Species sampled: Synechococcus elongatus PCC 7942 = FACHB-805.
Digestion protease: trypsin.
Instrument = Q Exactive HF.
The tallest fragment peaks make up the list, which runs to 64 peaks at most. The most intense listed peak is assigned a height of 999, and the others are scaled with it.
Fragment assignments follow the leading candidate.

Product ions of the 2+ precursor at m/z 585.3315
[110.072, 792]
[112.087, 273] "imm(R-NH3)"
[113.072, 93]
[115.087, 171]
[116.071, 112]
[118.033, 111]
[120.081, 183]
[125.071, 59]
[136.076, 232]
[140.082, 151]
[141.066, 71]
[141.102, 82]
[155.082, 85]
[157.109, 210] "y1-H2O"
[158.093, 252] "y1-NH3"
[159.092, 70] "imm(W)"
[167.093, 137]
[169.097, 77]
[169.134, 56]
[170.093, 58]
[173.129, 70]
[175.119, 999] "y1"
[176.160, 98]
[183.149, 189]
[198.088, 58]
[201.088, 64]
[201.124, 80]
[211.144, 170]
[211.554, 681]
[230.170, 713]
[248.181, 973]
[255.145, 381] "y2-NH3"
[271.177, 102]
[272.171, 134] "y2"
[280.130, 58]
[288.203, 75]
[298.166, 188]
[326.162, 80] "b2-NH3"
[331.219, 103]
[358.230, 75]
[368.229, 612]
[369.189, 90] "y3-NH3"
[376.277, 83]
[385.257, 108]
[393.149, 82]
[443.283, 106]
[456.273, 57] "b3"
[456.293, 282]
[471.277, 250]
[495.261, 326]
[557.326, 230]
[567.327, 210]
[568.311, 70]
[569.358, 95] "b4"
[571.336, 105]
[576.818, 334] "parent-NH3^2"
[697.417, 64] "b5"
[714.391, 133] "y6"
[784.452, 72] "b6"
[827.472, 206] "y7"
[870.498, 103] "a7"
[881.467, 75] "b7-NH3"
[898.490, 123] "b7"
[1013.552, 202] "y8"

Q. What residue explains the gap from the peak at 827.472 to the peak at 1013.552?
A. That is a gap of 186.080, so it matches tryptophan (W) (residue mass 186.079).

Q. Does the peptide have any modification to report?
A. Modifications to report: none.

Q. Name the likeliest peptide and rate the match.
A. RWLLQSNPR (prob. 0.99)